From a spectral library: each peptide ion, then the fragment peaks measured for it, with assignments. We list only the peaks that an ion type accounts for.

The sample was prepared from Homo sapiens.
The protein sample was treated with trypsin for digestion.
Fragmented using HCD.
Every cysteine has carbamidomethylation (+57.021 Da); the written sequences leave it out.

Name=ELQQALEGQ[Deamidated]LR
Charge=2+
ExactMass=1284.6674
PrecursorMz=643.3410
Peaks
• m/z 175.119 I 2354 "y1+"
• m/z 215.139 I 3911 "a2+"
• m/z 225.123 I 2241 "b2-H2O+"
• m/z 242.149 I 1249 "int. LQ"
• m/z 243.132 I 1190 "b2+"
• m/z 257.123 I 1700 "int. QQ"
• m/z 271.176 I 365 "y2-NH3+"
• m/z 288.202 I 2971 "y2+"
• m/z 314.170 I 321 "int. ALE"
• m/z 353.181 I 4133 "b3-H2O+"
• m/z 370.208 I 928 "int. LQQ"
• m/z 371.191 I 905 "b3+"
• m/z 417.244 I 410 "y3+"
• m/z 449.242 I 452 "y8-H2O++"
• m/z 474.266 I 6128 "y4+"
• m/z 481.240 I 1875 "b4-H2O+"
• m/z 499.249 I 315 "b4+"
• m/z 513.271 I 3259 "y9-H2O++"
• m/z 552.277 I 2495 "b5-H2O+"
• m/z 570.286 I 794 "b5+"
• m/z 585.300 I 845 "y5-H2O+"
• m/z 603.309 I 7202 "y5+"
• m/z 716.392 I 8350 "y6+"
• m/z 787.429 I 10000 "y7+"
• m/z 897.482 I 808 "y8-H2O+"
• m/z 898.465 I 1903 "y8-NH3+"
• m/z 915.488 I 8120 "y8+"
• m/z 1025.535 I 332 "y9-H2O+"
• m/z 1026.523 I 1265 "y9-NH3+"
• m/z 1043.544 I 2810 "y9+"
$$$$
Confidence in the match: 0.99

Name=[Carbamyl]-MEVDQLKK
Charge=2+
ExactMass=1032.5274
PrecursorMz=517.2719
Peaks
• m/z 129.102 I 5568 "y1-H2O+"
• m/z 130.086 I 1871 "y1-NH3+"
• m/z 147.059 I 8026 "a1+"
• m/z 147.113 I 3091 "y1+"
• m/z 175.053 I 9973 "b1+"
• m/z 257.197 I 1227 "y2-H2O+"
• m/z 275.207 I 5644 "y2+"
• m/z 304.096 I 3681 "b2+"
• m/z 343.161 I 6319 "int. VDQ"
• m/z 357.176 I 1373 "int. DQL"
• m/z 388.292 I 2671 "y3+"
• m/z 403.163 I 782 "b3+"
• m/z 421.241 I 1300 "y7-H2O++"
• m/z 456.244 I 1796 "int. VDQL"
• m/z 472.203 I 1936 "int. EVDQ"
• m/z 498.338 I 1327 "y4-H2O+"
• m/z 499.321 I 1266 "y4-NH3+"
• m/z 508.757 I 969 "precursor-NH3++"
• m/z 631.377 I 9043 "y5+"
• m/z 730.445 I 10000 "y6+"
• m/z 841.479 I 2302 "y7-H2O+"
• m/z 859.488 I 9163 "y7+"
$$$$
Confidence in the match: 0.99

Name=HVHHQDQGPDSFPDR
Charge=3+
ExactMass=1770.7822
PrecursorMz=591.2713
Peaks
• m/z 110.072 I 10000 "imm. H"
• m/z 175.120 I 5601 "y1+"
• m/z 209.140 I 5767 "a2+"
• m/z 213.087 I 1321 "int. PD"
• m/z 237.135 I 5503 "b2+"
• m/z 244.094 I 756 "int. QD"
• m/z 247.130 I 864 "int. HH-CO"
• m/z 256.131 I 746 "b4++"
• m/z 266.126 I 965 "int. HQ"
• m/z 275.125 I 2783 "int. HH"
• m/z 320.160 I 2329 "b5++"
• m/z 356.184 I 5967 "b3-H2O+"
• m/z 370.173 I 1854 "y3-NH3+"
• m/z 374.195 I 2000 "b3+"
• m/z 377.673 I 7490 "b6++"
• m/z 381.151 I 925 "int. HQD"
• m/z 387.199 I 6016 "y3+"
• m/z 408.189 I 659 "y7-H2O++"
• m/z 417.194 I 2375 "y7++"
• m/z 441.703 I 2815 "b7++"
• m/z 445.705 I 870 "y8++"
• m/z 461.702 I 779 "b8-NH3++"
• m/z 470.214 I 2834 "b8++"
• m/z 483.260 I 1251 "a4+"
• m/z 511.255 I 2686 "b4+"
• m/z 518.212 I 1350 "int. HHQD"
• m/z 534.269 I 2412 "y4+"
• m/z 576.255 I 1488 "b10++"
• m/z 585.266 I 658 "precursor-H2O+++"
• m/z 585.595 I 3186 "precursor-NH3+++"
• m/z 610.762 I 830 "b11-H2O++"
• m/z 611.263 I 938 "b11-NH3++"
• m/z 619.769 I 657 "b11++"
• m/z 621.301 I 9736 "y5+"
• m/z 639.314 I 867 "b5+"
• m/z 699.805 I 2477 "y12++"
• m/z 736.328 I 3403 "y6+"
• m/z 754.341 I 1849 "b6+"
• m/z 768.336 I 1544 "y13++"
• m/z 768.838 I 2479 "y13++ iso1"
• m/z 817.866 I 833 "y14++"
• m/z 833.380 I 5000 "y7+"
• m/z 882.396 I 1159 "b7+"
• m/z 890.402 I 6030 "y8+"
• m/z 939.418 I 1508 "b8+"
• m/z 1001.439 I 2981 "y9-NH3+"
• m/z 1018.460 I 1263 "y9+"
• m/z 1133.485 I 1945 "y10+"
• m/z 1261.541 I 709 "y11+"
$$$$
Confidence in the match: 0.99

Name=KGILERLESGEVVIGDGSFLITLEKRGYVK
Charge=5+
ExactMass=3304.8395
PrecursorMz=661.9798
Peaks
• m/z 120.081 I 455 "imm. F"
• m/z 129.103 I 322 "y1-H2O+"
• m/z 147.113 I 139 "y1+"
• m/z 171.114 I 172 "int. GI"
• m/z 173.056 I 155 "int. GD"
• m/z 286.141 I 278 "int. GEV"
• m/z 513.803 I 116 "b9++"
• m/z 542.312 I 269 "b10++"
• m/z 547.324 I 435 "y9++"
• m/z 597.831 I 124 "b11-H2O++"
• m/z 598.325 I 119 "b11-NH3++"
• m/z 603.866 I 861 "y10++"
• m/z 606.835 I 4846 "b11++"
• m/z 622.374 I 164 "y5+"
• m/z 632.695 I 414 "y17+++"
• m/z 647.364 I 310 "b12-H2O++"
• m/z 656.369 I 10000 "b12++"
• m/z 696.895 I 324 "b13-H2O++"
• m/z 705.904 I 7725 "b13++"
• m/z 733.942 I 919 "y12++"
• m/z 750.466 I 355 "y6+"
• m/z 762.448 I 425 "b14++"
• m/z 777.462 I 469 "y13++"
• m/z 790.961 I 137 "b15++"
• m/z 796.962 I 144 "y14-H2O++"
• m/z 805.969 I 1769 "y14++"
• m/z 848.467 I 191 "b16++"
• m/z 854.480 I 158 "y15-H2O++"
• m/z 863.484 I 1718 "y15++"
• m/z 876.983 I 123 "b17++"
• m/z 879.504 I 291 "y7+"
• m/z 882.988 I 967 "y16-H2O++"
• m/z 891.995 I 8198 "y16++"
• m/z 911.497 I 168 "b18-H2O++"
• m/z 920.496 I 138 "b18++"
• m/z 939.539 I 410 "y17-H2O++"
• m/z 947.543 I 155 "b26+++"
• m/z 948.537 I 2981 "y17++"
• m/z 992.594 I 267 "y8+"
• m/z 998.075 I 219 "y18++"
• m/z 1093.639 I 790 "y9+"
• m/z 1206.722 I 436 "y10+"
• m/z 1212.663 I 488 "b11+"
• m/z 1311.728 I 362 "b12+"
• m/z 1319.813 I 151 "y11+"
$$$$
Confidence in the match: 0.99